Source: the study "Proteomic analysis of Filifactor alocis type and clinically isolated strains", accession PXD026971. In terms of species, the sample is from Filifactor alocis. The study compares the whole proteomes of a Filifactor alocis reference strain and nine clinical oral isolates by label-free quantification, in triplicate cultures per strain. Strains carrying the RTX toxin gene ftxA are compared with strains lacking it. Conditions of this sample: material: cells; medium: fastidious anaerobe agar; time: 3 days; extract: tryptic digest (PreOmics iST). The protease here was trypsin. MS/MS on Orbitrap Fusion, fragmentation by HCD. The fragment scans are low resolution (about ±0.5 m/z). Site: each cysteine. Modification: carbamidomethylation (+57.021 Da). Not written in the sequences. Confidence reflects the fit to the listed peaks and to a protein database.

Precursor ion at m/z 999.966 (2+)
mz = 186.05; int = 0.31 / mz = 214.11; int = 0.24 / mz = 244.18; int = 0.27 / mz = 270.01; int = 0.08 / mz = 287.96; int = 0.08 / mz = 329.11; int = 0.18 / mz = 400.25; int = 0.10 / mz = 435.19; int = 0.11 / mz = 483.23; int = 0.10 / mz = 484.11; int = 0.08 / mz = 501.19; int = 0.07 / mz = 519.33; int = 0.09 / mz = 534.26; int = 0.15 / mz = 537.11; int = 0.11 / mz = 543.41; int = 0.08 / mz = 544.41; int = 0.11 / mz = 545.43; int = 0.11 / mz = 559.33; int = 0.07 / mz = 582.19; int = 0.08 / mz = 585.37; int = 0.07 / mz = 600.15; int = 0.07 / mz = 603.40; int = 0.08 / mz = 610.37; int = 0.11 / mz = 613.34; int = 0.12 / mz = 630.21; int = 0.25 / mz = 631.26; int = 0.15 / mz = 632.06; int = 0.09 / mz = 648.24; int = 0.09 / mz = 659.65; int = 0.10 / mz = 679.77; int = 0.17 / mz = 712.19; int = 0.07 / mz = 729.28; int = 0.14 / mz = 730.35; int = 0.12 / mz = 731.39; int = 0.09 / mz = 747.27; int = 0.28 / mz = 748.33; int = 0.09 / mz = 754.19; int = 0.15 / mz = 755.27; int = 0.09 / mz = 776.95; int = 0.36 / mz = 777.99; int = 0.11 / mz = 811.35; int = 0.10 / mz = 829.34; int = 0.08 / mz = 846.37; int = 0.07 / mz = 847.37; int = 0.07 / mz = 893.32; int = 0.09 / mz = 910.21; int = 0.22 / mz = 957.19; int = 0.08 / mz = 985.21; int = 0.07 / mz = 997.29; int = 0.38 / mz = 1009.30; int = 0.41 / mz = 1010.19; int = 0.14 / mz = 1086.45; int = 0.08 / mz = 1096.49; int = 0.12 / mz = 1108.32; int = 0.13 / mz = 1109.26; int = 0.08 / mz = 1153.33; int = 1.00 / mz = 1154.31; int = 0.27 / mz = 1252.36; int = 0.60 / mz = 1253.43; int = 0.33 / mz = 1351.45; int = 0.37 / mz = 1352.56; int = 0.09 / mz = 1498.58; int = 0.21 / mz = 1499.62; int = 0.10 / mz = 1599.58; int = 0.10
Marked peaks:
244.18	y2
997.29	y8
1096.49	y9
1153.33	y10
1252.36	y11
1351.45	y12
1498.58	y13
1599.58	y14
893.32	y16^2+
214.11	b2
329.11	b3
400.25	b4
501.19	b5
648.24	b6
747.27	b7
846.37	b8
483.23	b5-H2O
630.21	b6-H2O
729.28	b7-H2O
829.34	b8-NH3
985.21	b10-NH3
186.05	a2
748.33	b7 iso1
1154.31	y10 iso1
1253.43	y11 iso1
1352.56	y12 iso1
1499.62	y13 iso1
Assignment: NVDATFVVGVNCNSYDPK (99%)
Modifications: only the fixed ones | Formula: C86H131N23O30S | Calculated mass: 1997.9153 Da | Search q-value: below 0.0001 | Source protein: Glyceraldehyde-3-phosphate dehydrogenase (gap, D6GSK9) | Residues: 129-146 | Protein's organism: Filifactor alocis | Precursor neutral mass: 1997.917 Da